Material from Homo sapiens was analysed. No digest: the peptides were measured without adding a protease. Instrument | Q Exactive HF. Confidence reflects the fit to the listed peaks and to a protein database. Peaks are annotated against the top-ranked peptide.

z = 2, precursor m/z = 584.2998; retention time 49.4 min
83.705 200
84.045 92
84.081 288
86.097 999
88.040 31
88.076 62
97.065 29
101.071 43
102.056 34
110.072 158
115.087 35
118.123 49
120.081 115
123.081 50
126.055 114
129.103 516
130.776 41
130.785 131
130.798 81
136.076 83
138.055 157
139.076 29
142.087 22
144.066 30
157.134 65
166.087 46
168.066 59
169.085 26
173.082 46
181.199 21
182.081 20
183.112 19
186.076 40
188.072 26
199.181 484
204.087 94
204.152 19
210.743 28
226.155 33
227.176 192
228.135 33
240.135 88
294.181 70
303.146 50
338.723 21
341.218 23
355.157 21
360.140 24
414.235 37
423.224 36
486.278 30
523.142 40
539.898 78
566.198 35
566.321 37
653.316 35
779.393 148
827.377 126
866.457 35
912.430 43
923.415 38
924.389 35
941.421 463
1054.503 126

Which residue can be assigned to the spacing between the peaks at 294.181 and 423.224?
The gap comes to 129.043. The residue that fits is glutamate (E), residue mass 129.043.

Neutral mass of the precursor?
First m/z − 1.00728, then × 2: 1166.585 Da.

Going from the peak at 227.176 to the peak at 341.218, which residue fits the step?
A difference of 114.042 is observed; it matches asparagine (N), residue mass 114.043.

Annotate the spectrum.
166.09 is y1, 294.18 is y2, 423.22 is y3, 653.32 is y5, 827.38 is y7, 941.42 is y8, 1054.50 is y9, 227.18 is b2, 341.22 is b3, 923.42 is y8-H2O, 924.39 is y8-NH3, 199.18 is a2, 228.14 is LN internal, 360.14 is TEE internal, 84.05 is imm. E-H2O, 84.08 is imm. K-NH3, 86.10 is imm. L/I, 102.06 is imm. E, 120.08 is imm. F

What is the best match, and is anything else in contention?
ILNSSTEEKF
Confidence: 0.99